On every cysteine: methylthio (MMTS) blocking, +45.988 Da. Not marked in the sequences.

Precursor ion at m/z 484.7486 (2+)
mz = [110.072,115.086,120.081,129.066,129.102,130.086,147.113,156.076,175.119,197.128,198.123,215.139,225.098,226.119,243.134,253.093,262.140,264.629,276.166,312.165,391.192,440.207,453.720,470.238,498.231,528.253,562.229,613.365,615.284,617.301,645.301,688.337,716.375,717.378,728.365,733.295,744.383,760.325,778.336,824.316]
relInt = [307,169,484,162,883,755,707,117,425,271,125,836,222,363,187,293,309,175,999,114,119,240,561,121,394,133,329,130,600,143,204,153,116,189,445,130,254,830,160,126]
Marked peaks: no assignments
Rank 1: no reliable match

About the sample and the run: Organism: Homo sapiens. Sample conditions: strain: HEK293T; material: whole-cell lysate; extract: none (whole-cell digest); pool: Control-PEROXO and HA-PEROXO cells combined, high pH fractionated. The digest was prepared with trypsin. The mass spectrometer was Q Exactive HF-X.